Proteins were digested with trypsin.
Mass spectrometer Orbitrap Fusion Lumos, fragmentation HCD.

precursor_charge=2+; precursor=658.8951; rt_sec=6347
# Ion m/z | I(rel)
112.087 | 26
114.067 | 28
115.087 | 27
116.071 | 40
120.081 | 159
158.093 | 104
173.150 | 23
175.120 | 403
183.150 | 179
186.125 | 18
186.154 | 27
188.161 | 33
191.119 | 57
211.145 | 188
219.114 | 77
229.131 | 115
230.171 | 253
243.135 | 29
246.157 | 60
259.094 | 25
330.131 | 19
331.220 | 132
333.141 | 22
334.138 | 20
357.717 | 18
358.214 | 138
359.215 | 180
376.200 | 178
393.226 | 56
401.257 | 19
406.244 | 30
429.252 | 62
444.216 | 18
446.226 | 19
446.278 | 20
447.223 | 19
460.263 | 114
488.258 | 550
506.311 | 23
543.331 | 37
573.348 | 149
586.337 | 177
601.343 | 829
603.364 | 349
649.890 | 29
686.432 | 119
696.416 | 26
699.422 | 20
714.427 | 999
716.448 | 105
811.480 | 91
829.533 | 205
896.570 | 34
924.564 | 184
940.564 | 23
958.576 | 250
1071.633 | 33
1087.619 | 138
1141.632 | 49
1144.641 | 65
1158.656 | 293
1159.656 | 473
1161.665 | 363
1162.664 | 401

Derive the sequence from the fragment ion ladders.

The precursor ion (m/z 658.8951, charge 2+) has a neutral mass of 1315.776 Da.

The y-ion series, read from the C-terminus, with a start of 19.018 (water plus a proton):
y1 175.120: +156.102 = R
y2 246.157: +71.037 = A
y3 393.226: +147.069 = F
y4 506.311: +113.085 = L/I
y5 603.364: +97.053 = P
y6 716.448: +113.084 = L/I
y7 829.533: +113.085 = L/I
y8 958.576: +129.043 = E
Step from the last y ion to MH+: 358.21 = E with the terminal +229.16

From the N-terminus, the b series, with one proton (1.007) as its origin:
b1 359.215: +358.208 = E with the terminal +229.16
b2 488.258: +129.043 = E
b3 601.343: +113.085 = L/I
b4 714.427: +113.084 = L/I
b5 811.480: +97.053 = P
b6 924.564: +113.084 = L/I
b7 1071.633: +147.069 = F
MH+ less water exceeds the last b ion by 227.14, corresponding to perhaps A + R, or L/I + N, or Q + V (order unknown)

The peptide [+229.1629]-EELIPIFAR is the match, with a theoretical mass of 1315.770 Da. The mass differences alone cannot distinguish L from I.

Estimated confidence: very strong
Fragment annotation:
m/z 175.120: y1 +R
m/z 246.157: y2 +A
m/z 393.226: y3 +F
m/z 506.311: y4 +I
m/z 603.364: y5 +P
m/z 716.448: y6 +I
m/z 829.533: y7 +L
m/z 958.576: y8 +E
m/z 359.215: b1 +[+229.1629]-E
m/z 488.258: b2 +E
m/z 601.343: b3 +L
m/z 714.427: b4 +I
m/z 811.480: b5 +P
m/z 924.564: b6 +I
m/z 1071.633: b7 +F
m/z 158.093: y1-NH3
m/z 229.131: y2-NH3
m/z 376.200: y3-NH3
m/z 586.337: y5-NH3
m/z 699.422: y6-NH3
m/z 940.564: y8-H2O
m/z 696.416: b4-H2O
m/z 331.220: a1
m/z 460.263: a2
m/z 573.348: a3
m/z 686.432: a4
m/z 896.570: a6
m/z 649.890: parent-H2O++
m/z 183.150: int IP-CO
m/z 191.119: int FA-CO
m/z 211.145: int IP
m/z 219.114: int FA
m/z 243.135: int EL
m/z 358.214: int PIF
m/z 429.252: int PIFA
m/z 112.087: imm(R-NH3)
m/z 120.081: imm(F)
m/z 230.171: tag ion